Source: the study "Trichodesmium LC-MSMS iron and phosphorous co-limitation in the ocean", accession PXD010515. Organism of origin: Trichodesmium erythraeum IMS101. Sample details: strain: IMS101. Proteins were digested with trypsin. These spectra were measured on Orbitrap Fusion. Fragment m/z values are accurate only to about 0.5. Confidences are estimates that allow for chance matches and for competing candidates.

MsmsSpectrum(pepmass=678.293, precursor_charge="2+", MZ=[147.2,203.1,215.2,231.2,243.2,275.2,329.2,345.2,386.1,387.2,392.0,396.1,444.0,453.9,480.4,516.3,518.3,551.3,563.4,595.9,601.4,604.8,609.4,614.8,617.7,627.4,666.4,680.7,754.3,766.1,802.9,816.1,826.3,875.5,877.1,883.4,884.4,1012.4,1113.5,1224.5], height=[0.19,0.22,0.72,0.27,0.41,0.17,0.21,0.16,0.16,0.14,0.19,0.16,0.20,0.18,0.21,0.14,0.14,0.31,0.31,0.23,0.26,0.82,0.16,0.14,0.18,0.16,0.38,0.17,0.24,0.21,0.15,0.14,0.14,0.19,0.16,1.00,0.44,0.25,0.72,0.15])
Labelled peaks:
- 147.2: y1
- 275.2: y3
- 551.3: y5
- 666.4: y6
- 826.3: y7
- 883.4: y8
- 1012.4: y9
- 1113.5: y10
- 243.2: b2
- 1224.5: y11-H2O
- 215.2: a2
- 884.4: y8 13C
Plausible peptides:
#1 LETEGC(+57.02)DFEGAK (very high)
Modifications: carbamidomethylation on C6
Theoretical neutral mass: 1354.5711 Da
Explained intensity: 45%
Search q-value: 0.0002
Species: Trichodesmium erythraeum
Observed mass: 1354.571 Da
Stretches of unproven order: L1-E2, F8-E9, G10-A11